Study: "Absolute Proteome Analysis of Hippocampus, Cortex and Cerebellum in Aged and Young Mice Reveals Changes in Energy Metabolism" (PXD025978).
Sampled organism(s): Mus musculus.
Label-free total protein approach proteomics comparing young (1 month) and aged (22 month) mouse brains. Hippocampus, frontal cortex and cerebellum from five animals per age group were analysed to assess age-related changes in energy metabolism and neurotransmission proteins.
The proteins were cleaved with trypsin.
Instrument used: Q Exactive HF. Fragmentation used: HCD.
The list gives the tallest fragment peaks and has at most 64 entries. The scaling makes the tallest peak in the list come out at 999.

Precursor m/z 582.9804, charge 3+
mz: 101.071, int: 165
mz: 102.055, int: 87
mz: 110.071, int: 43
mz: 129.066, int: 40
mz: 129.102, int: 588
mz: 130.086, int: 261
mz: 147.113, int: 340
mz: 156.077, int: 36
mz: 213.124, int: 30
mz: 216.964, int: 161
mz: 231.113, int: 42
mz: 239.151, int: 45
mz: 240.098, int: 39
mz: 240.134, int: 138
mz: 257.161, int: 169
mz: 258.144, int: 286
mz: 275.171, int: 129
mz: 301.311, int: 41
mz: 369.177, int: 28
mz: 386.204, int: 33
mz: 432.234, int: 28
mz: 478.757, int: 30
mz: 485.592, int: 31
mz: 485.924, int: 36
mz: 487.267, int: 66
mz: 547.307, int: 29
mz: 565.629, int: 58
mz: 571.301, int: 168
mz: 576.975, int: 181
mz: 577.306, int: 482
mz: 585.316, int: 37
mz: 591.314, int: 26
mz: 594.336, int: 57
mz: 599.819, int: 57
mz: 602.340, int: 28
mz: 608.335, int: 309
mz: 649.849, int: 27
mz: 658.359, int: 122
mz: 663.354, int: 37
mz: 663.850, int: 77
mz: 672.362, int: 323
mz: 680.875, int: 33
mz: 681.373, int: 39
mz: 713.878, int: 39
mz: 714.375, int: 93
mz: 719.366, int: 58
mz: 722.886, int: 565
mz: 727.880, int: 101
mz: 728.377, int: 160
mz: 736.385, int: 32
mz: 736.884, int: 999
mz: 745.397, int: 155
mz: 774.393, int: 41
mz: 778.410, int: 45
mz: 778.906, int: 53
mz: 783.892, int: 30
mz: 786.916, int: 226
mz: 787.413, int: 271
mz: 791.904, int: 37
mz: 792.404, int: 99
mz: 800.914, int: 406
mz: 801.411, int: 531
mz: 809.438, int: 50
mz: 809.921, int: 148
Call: QFRGLQSRIEQEQK (high)
Chemical formula: C74H123N25O24; Theoretical neutral mass: 1745.9173 Da; Mass error: +1.2 ppm; Explained intensity: 67%; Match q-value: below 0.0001
Explained peaks:
mz,ion
101.071,a1
102.055,imm E
129.102,y1-H2O
130.086,y1-NH3
147.113,y1
257.161,y2-H2O
258.144,y2-NH3
275.171,y2
386.204,y3-H2O
432.234,b3
478.757,b8-NH3++
487.267,b8++
576.975,p-H2O+++
577.306,p-NH3+++
585.316,b5-NH3
599.819,b10-NH3++
602.340,b5
608.335,b10++
663.354,b11-H2O++
663.850,b11-NH3++
672.362,b11++
727.880,b12-H2O++
728.377,b12-NH3++
736.884,b12++
774.393,y6
791.904,b13-H2O++
792.404,b13-NH3++
800.914,b13++
801.411,b13++ isotope